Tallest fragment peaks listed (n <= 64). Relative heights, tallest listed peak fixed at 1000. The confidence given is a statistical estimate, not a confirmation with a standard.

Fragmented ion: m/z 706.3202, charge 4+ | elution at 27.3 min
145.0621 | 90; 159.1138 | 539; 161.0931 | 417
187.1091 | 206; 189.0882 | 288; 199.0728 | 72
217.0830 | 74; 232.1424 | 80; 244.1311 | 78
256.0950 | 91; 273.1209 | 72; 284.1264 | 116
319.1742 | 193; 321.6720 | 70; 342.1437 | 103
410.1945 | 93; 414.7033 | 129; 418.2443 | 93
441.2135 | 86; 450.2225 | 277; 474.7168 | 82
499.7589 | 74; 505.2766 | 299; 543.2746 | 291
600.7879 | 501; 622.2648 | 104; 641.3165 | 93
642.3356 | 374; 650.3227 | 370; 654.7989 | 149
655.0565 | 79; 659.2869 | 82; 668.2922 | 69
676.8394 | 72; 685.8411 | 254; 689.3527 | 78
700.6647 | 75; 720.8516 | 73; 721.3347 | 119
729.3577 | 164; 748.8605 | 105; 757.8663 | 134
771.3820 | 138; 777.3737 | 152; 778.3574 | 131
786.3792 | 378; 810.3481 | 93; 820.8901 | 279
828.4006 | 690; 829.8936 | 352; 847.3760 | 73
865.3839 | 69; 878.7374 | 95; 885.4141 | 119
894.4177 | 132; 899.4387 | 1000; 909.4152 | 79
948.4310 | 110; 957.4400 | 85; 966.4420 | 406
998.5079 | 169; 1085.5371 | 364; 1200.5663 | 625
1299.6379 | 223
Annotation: none
Proposed sequence: unassigned

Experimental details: The digest was prepared with trypsin. Setup: Orbitrap Exploris 480, HCD.